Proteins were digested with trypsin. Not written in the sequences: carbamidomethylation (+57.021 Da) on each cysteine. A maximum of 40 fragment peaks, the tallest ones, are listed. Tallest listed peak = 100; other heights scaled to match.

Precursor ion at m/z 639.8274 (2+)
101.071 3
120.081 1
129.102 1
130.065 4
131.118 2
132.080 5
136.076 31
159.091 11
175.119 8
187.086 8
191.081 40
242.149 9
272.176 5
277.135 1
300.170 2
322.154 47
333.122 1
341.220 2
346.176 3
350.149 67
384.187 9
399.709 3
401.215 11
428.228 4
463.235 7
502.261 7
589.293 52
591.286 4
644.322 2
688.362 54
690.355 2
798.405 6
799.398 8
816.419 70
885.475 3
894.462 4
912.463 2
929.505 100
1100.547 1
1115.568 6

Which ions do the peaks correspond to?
{"175.119": "y1", "401.215": "y3", "502.261": "y4", "589.293": "y5", "688.362": "y6", "816.419": "y7", "929.505": "y8", "350.149": "b2", "463.235": "b3", "591.286": "b4", "690.355": "b5", "384.187": "y3-17", "798.405": "y7-18", "799.398": "y7-17", "399.709": "y7-18^2", "322.154": "a2", "242.149": "LQ internal", "272.176": "WL-28 internal", "300.170": "WL internal", "341.220": "LQV internal", "428.228": "WLQ internal", "101.071": "imm(Q)", "136.076": "imm(Y)", "159.091": "imm(W)"}

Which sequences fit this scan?
YWLQVSTPER, firm

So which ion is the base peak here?
The ion at m/z 929.505 is y8, corresponding to the last 8 residues (LQVSTPER), charge 1+.

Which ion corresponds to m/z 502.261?
m/z 502.261 is y4: the last 4 residues (TPER), charge 1+.

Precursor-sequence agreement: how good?
From the calculated m/z, 639.8275, an error of -0.1 ppm follows.